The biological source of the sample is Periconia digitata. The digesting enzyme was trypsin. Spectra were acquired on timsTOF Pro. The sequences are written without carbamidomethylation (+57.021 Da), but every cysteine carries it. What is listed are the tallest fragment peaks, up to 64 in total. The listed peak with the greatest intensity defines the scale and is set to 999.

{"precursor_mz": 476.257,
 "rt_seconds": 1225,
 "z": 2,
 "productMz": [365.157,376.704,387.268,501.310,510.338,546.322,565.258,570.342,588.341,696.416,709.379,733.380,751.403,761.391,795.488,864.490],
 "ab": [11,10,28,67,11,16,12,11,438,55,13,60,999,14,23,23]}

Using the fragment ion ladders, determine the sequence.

Precursor: m/z 476.257; charge: 2+; neutral mass: 950.499 Da.

The y series is read from the C-terminus and starts from water plus a proton (19.018):
y ion 387.268: +368.250 = unidentified residues
y ion 501.310: +114.042 = N
y ion 588.341: +87.031 = S
y ion 751.403: +163.062 = Y
y ion 864.490: +113.087 = L/I
Interval from the last y ion to the full peptide (MH+): 87.02 = S

These steps get as far as SLYSN<368.250>, leaving the gaps open. I and L are not distinguished.

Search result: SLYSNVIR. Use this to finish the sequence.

368.250 Da is VIR, whose residues add up to 368.254.
Calculated mass 950.519 Da; observed 950.499 Da.

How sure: fairly high
Fragment ions: {"751.40": "y6", "588.34": "y5", "501.31": "y4", "387.27": "y3", "864.49": "y7", "565.26": "b5"}